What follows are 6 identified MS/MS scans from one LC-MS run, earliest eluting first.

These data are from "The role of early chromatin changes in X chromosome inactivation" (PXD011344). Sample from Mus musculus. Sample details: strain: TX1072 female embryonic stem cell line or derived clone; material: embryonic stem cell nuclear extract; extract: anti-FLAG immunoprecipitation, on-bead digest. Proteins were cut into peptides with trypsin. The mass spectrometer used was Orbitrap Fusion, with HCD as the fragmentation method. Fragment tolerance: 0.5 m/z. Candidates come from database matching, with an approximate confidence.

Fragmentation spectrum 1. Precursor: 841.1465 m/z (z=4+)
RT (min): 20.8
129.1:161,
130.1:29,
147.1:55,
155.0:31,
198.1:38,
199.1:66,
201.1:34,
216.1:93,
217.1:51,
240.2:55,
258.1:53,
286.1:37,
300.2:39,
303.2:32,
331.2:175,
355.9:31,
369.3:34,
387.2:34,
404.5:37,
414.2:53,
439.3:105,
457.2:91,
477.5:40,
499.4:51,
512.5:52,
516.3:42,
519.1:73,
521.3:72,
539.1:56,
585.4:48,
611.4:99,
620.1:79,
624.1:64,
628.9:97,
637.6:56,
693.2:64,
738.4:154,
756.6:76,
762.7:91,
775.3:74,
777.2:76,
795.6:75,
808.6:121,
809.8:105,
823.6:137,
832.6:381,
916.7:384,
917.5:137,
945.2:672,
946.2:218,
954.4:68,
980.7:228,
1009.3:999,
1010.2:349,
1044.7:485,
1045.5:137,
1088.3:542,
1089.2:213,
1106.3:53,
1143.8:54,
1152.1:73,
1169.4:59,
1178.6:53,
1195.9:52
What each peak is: 147.1 -> y1 +K, 331.2 -> y3 +PS, 1178.6 -> y11, 832.6 -> y16²⁺, 916.7 -> y18²⁺ +PA, 611.4 -> y18³⁺, 945.2 -> y19²⁺ +G, 980.7 -> y20²⁺ +A, 1009.3 -> y21²⁺ +G, 1044.7 -> y22²⁺ +A, 1088.3 -> y23²⁺ +S, 1152.1 -> y24²⁺ +Q, 1195.9 -> y25²⁺ +S, 258.1 -> b2 +EQ, 457.2 -> b4 +KA, 129.1 -> y1-H2O, 216.1 -> y2-H2O, 240.2 -> b2-H2O, 439.3 -> b4-H2O, 738.4 -> b7-H2O, 954.4 -> b9-H2O, 762.7 -> y24-H2O³⁺ or y24-NH3³⁺
Top candidate: EQKAPCVSESQSAGAGPANAATQGKEGPYSEPSK (99%)

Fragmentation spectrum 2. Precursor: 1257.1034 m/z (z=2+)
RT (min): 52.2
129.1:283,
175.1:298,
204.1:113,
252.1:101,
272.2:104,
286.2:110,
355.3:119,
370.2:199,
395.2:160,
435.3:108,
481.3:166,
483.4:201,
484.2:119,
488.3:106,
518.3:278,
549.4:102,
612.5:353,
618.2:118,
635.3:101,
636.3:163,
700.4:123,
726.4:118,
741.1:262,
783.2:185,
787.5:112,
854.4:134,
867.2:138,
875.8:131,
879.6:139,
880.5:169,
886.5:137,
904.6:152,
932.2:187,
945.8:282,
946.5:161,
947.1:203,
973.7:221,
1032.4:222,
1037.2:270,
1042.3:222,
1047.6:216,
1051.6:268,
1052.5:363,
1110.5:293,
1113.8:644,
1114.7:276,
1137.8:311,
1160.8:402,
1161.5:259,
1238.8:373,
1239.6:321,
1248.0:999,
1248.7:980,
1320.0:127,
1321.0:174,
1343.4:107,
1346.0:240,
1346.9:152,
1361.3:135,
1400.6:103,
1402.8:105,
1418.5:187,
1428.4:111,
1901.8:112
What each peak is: 175.1 -> y1 +R, 549.4 -> y5, 636.3 -> y6 +S, 783.2 -> y7 +F, 854.4 -> y8 +A, 1042.3 -> y10 +GM, 1901.8 -> y17, 370.2 -> b3 +KQL, 483.4 -> b4 +I, 612.5 -> b5 +E, 618.2 -> y6-H2O, 1248.0 -> parent-H2O²⁺
Top candidate: KQLIEPVQYDEQGMAFSTSEGR (90%)

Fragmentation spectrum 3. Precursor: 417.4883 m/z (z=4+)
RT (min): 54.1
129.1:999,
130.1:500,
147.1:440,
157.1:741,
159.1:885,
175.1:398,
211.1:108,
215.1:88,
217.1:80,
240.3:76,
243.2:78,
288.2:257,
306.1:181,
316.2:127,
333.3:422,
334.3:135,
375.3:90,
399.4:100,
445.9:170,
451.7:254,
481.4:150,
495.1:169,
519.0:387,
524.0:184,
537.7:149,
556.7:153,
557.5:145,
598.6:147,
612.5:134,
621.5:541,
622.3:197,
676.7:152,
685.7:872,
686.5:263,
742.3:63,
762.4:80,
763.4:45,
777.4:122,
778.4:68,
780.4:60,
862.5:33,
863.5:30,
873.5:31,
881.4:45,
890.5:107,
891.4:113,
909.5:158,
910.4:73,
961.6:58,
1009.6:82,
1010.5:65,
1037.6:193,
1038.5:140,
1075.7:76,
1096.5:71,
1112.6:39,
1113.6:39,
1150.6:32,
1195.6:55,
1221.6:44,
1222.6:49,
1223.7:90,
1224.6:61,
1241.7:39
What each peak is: 147.1 -> y1 +K, 333.3 -> y2 +W, 1112.6 -> y8, 556.7 -> y8²⁺, 1241.7 -> y9 +E, 621.5 -> y9²⁺, 685.7 -> y10²⁺ +K, 742.3 -> y11²⁺ +L, 495.1 -> y11³⁺, 777.4 -> y12²⁺ +A, 519.0 -> y12³⁺, 537.7 -> b9²⁺, 445.9 -> b11³⁺ +LF, 129.1 -> y1-H2O, 1223.7 -> y9-H2O, 612.5 -> y9-H2O²⁺, 157.1 -> a2, 316.2 -> y2-NH3 or b8³⁺, 159.1 -> imm(W)
Top candidate: LALKESRFELFWK (99%)

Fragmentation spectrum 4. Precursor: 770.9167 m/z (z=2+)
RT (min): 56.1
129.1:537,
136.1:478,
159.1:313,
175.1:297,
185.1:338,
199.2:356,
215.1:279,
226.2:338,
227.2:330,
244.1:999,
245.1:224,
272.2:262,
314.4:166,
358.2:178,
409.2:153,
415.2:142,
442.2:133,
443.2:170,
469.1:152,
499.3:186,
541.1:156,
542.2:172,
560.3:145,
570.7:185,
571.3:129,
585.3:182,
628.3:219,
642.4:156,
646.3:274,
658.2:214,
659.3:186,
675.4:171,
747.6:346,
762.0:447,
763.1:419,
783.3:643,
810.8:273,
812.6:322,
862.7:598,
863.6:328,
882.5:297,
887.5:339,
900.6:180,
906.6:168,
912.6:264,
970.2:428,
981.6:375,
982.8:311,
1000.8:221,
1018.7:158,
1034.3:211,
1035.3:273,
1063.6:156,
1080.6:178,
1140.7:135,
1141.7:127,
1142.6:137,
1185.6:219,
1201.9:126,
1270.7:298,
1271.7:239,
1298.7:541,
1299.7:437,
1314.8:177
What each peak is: 175.1 -> y1 +R, 499.3 -> y5, 646.3 -> y6 +F, 783.3 -> y7 +H, 882.5 -> y8 +V, 442.2 -> y8²⁺, 981.6 -> y9 +V, 1080.6 -> y10 +V, 1314.8 -> y12 +SF, 658.2 -> y12²⁺, 560.3 -> b5, 659.3 -> b6 +V, 628.3 -> y6-H2O, 1063.6 -> y10-NH3, 443.2 -> b4-H2O, 542.2 -> b5-H2O, 199.2 -> a2, 1142.6 -> a11, 762.0 -> parent-H2O²⁺
Top candidate: EPSFVVVHFAGPVR (99%)

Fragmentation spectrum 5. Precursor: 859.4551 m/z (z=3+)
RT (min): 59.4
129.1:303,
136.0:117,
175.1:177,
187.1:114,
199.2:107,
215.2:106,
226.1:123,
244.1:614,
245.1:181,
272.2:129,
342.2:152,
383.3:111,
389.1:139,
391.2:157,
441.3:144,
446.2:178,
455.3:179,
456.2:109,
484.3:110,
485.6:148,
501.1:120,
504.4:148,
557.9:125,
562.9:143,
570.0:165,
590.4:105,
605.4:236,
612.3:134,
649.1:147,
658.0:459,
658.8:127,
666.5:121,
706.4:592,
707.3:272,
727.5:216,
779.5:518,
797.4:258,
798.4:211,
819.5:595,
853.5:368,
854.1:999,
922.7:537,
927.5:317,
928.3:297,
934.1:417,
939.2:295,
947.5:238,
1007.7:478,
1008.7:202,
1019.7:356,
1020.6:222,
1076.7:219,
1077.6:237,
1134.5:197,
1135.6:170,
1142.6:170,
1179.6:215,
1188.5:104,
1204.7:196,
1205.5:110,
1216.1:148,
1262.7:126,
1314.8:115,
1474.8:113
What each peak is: 175.1 -> y1 +R, 391.2 -> y3 +SE, 504.4 -> y4 +L, 605.4 -> y5 +T, 706.4 -> y6 +T, 819.5 -> y7 +L, 1019.7 -> y9 +SL, 1134.5 -> y10 +D, 1262.7 -> y11 +Q, 484.3 -> b4, 612.3 -> b5 +K, 727.5 -> b6 +D, 1142.6 -> b11, 1314.8 -> b13 +GD, 658.0 -> b13²⁺, 779.5 -> b15²⁺ +QD, 649.1 -> b13-H2O²⁺, 129.1 -> a1, 853.5 -> parent-H2O³⁺, 707.3 -> y6 isotope, 1020.6 -> y9 isotope, 1135.6 -> y10 isotope
Top candidate: RLTLKDSIGGTGDQDSLLTTLSER (99%)

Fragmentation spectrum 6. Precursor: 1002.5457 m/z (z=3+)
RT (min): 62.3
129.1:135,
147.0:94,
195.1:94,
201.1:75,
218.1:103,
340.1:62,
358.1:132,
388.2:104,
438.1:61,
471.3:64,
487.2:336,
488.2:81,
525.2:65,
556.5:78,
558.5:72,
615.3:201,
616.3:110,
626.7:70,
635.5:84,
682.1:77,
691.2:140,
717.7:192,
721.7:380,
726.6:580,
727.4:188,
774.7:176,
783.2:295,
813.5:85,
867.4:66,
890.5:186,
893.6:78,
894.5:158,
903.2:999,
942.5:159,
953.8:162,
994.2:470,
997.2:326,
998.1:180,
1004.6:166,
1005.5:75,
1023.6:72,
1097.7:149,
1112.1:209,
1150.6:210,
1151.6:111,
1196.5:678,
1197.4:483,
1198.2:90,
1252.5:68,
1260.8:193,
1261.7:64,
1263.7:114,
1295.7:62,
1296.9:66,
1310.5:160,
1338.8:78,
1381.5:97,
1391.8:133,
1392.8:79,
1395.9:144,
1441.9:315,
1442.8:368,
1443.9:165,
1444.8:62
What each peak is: 147.0 -> y1 +K, 218.1 -> y2 +A, 388.2 -> y4 +GI, 942.5 -> y9, 1441.9 -> y14, 721.7 -> y14²⁺, 195.1 -> b2 +HG, 358.1 -> b3 +Y, 487.2 -> b4 +E, 615.3 -> b5 +K, 1252.5 -> b11, 626.7 -> b11²⁺, 691.2 -> b12²⁺ +Q, 726.6 -> b13²⁺ +A, 783.2 -> b14²⁺ +I, 129.1 -> y1-H2O, 201.1 -> y2-NH3, 340.1 -> b3-H2O, 893.6 -> b8-NH3, 813.5 -> y16²⁺ or b7, 1196.5 -> y23²⁺ or b22²⁺, 488.2 -> b4 isotope
Top candidate: HGYEKPTPIQTQAIPAIMSGRDLIGIAK (99%)